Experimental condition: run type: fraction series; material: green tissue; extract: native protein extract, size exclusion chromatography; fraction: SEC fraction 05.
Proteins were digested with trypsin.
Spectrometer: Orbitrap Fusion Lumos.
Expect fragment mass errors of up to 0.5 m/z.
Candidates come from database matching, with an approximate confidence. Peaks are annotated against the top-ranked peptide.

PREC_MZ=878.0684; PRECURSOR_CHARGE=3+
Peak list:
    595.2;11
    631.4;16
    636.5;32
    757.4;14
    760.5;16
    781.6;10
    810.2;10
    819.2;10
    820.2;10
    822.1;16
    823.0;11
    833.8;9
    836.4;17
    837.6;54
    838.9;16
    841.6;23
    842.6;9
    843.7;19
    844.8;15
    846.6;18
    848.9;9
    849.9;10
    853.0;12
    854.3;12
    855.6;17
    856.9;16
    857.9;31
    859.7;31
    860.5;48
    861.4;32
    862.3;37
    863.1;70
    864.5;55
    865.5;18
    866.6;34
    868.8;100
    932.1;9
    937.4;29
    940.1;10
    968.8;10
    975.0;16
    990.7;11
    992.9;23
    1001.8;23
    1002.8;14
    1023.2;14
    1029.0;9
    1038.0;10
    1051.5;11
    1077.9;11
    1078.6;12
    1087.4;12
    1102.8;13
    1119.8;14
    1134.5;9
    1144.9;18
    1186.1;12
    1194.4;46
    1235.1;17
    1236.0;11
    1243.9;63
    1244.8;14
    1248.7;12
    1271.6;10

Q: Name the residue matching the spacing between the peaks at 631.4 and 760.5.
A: Gap of 129.1 observed, consistent with residue mass 129.0 for glutamate (E).

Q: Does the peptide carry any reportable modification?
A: None to report.

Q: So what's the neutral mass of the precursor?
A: The calculation (m/z − 1.00728) × 3 returns 2631.183 Da.

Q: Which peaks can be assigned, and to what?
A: y6 at 631.4, y7 +E at 760.5, y9 +ET at 990.7, y11 +EE at 1248.7, y15++ at 859.7, b10 at 1271.6, b10++ at 636.5, b12++ +LE at 757.4, b13++ +E at 822.1, b20++ at 1194.4, b21++ +V at 1243.9

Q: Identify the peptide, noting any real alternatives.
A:
* RQEDQEEEQVLEEETENGDVVK (0.99)